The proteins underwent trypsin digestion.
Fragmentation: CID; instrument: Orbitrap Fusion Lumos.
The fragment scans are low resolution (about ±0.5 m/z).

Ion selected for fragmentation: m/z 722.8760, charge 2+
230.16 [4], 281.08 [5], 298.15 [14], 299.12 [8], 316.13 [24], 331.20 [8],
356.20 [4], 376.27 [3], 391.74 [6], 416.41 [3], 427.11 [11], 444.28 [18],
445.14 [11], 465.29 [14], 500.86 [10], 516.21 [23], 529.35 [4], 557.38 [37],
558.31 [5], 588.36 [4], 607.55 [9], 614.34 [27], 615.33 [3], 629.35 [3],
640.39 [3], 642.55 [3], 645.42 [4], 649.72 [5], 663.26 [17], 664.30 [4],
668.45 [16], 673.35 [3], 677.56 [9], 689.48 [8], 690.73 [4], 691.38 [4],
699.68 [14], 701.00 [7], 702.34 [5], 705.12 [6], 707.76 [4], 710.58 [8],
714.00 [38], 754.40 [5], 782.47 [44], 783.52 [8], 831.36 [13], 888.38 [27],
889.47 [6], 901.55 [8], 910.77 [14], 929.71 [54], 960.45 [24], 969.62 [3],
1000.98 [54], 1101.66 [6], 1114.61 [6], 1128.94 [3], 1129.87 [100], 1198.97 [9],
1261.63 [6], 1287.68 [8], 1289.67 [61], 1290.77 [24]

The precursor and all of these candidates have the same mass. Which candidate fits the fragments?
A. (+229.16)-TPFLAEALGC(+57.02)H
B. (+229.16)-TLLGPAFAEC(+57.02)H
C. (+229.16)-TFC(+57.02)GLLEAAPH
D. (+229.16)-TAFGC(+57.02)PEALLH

Best fit: B
Matched b and y ions stand at 7 for A, 18 for B, 4 for C and 4 for D.

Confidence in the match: 99%
Peak annotations: 298.15 (y2-H2O); 316.13 (y2); 331.20 (b1); 427.11 (y3-H2O); 444.28 (b2); 445.14 (y3); 516.21 (y4); 529.35 (a3); 557.38 (b3); 558.31 (b3 M+1); 614.34 (b4); 615.33 (b4 M+1); 663.26 (y5); 664.30 (y5 M+1); 714.00 (precursor-H2O²⁺); 782.47 (b6); 783.52 (b6 M+1); 831.36 (y7); 888.38 (y8); 889.47 (y8 M+1); 901.55 (a7); 929.71 (b7); 1101.66 (a9); 1114.61 (y10); 1289.67 (b10); 1290.77 (b10 M+1)